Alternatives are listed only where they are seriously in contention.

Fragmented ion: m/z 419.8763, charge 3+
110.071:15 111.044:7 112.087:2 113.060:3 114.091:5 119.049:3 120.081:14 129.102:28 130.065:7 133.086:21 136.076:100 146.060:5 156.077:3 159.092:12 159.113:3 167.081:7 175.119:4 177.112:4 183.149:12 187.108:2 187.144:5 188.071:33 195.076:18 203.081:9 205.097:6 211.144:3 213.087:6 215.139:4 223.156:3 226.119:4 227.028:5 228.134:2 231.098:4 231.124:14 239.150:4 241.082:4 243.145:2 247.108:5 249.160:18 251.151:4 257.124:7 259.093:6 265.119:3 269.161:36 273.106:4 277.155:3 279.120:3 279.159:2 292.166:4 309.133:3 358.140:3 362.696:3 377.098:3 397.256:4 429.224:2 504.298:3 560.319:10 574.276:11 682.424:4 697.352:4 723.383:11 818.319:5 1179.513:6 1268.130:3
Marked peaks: 110.07: H immonium, 114.09: y1-H2O, 136.08: Y immonium, 231.10: a2, 241.08: b2-H2O, 251.15: y2-H2O, 259.09: b2, 269.16: y2, 397.26: y3, 429.22: internal YKH, 560.32: y4, 723.38: y5
Assignment: EEYLYYKHL
Assignment confidence: 0.99
Other contenders: none close
Elemental formula: C61H84N12O17
Theoretical neutral mass: 1256.6077 Da
Precursor error: -0.5 ppm
Cleavages seen: 5 of 8
Protein: Nuclear receptor subfamily 5 group A member 2 (NR5A2, O00482)
Residues: 514-522
Measured neutral mass: 1256.607 Da
Residues whose order the peaks leave open: Y3-L4, H8-L9

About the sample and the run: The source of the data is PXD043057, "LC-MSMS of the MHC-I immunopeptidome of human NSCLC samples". Organism(s): Homo sapiens. Sample details: material: lung tumor tissue; clinical group: non-small cell lung carcinoma; extract: MHC class I immunoprecipitation (W6/32), eluted peptides. The peptides were measured without protease digestion. Acquisition was done on orbitrap.